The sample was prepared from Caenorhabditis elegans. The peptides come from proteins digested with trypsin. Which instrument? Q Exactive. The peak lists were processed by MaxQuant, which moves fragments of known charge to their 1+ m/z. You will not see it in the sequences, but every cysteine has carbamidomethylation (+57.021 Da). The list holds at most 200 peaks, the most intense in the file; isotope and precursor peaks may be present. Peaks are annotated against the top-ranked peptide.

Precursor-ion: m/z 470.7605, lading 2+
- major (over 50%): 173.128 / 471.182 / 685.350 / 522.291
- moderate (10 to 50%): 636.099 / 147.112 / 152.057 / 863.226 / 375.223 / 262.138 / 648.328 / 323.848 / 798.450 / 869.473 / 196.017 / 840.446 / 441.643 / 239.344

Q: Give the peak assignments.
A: {"147.11": "y(1)", "262.14": "y(2)", "375.22": "y(3)", "522.29": "y(4)", "685.35": "y(5)", "869.47": "y(7)"}

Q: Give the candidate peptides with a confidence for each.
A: AALYFLDK (confident)

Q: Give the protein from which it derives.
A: Helicase ATP-binding domain-containing protein (drh-3, Q93413), residues 305 to 312.

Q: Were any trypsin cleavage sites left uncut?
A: Zero.

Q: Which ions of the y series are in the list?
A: y1, y2, y3, y4, y5 and y7.

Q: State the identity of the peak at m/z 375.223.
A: You are looking at y(3) at m/z 375.223, which corresponds to the last 3 residues (LDK), charge 1+.